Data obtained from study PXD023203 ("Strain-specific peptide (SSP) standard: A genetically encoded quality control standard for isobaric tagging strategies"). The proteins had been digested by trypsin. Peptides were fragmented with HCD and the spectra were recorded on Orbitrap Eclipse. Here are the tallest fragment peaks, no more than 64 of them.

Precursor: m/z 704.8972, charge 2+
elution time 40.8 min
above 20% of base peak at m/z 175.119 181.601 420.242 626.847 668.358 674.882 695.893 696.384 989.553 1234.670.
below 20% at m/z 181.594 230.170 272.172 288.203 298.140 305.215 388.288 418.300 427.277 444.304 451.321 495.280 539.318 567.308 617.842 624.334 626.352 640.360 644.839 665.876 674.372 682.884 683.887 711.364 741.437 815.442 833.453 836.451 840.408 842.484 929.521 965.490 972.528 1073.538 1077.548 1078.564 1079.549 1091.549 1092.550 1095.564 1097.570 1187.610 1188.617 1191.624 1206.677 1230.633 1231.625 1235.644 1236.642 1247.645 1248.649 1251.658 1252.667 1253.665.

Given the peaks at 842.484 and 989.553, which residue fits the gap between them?
The spacing of 147.069 matches phenylalanine (F), whose residue mass is 147.068.

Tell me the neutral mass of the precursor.
It is 1407.780 Da, since (m/z − 1.00728) × 2 gives that value.

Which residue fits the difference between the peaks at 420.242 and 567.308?
Difference 147.066, in line with phenylalanine (F) (residue mass 147.068).

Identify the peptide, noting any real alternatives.
[TMTpro]-DFTPAELRR
Estimated confidence: almost certain

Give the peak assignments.
175.119 is y1, 444.304 is y3, 741.437 is y6, 842.484 is y7, 989.553 is y8, 495.280 is y8++, 420.242 is b1, 567.308 is b2, 668.358 is b3, 836.451 is b5, 965.490 is b6, 1234.670 is b8, 617.842 is b8++, 427.277 is y3-NH3, 972.528 is y8-NH3, 539.318 is a2, 640.360 is a3, 1206.677 is a8, 695.893 is parent-H2O++, 696.384 is parent-NH3++, 298.140 is internal-PAE, 305.215 is tag ion

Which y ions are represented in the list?
y1, y3, y6, y7 and y8.

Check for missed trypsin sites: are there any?
The number of missed sites is 1: after R8.

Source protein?
Membrane-associated progesterone receptor component 1 (Pgrmc1, O55022), residues 72 to 80.

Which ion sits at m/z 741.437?
That peak, m/z 741.437, is y6: the last 6 residues (PAELRR), charge 1+.